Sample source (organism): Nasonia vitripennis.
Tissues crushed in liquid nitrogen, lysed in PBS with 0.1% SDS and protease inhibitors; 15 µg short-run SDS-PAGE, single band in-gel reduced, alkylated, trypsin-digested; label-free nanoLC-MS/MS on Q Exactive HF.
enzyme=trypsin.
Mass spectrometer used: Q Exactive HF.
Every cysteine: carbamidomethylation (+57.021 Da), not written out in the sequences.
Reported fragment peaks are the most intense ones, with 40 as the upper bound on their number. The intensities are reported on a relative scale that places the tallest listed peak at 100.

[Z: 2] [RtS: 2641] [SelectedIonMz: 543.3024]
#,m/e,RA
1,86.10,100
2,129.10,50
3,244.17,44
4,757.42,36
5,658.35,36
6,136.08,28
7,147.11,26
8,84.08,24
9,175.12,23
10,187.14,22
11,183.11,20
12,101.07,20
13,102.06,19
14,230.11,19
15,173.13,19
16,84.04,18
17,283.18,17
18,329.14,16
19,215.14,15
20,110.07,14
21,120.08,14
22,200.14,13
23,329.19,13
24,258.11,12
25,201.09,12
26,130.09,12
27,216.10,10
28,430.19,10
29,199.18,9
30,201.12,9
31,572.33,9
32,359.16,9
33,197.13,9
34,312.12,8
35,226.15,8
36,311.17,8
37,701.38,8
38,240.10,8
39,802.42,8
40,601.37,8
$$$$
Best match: GGTIVSIEGPR
Reliability: high, 99%
Mods: none | Precursor mass error: +2.4 ppm | Share of listed intensity explained: 28% | Bond coverage: 3 of 10 | Species: Nasonia vitripennis | Precursor neutral mass: 1084.590 Da | Order not shown by the fragments: G1-T3, I4-V5, S6-P10
Peak assignments:
  86.10 Imm-L/I
  658.35 y(6)
  175.12 y(1)
  102.06 Imm-E
  84.04 Imm-E-H2O
  216.10 b(3)
  311.17 b(4)-H2O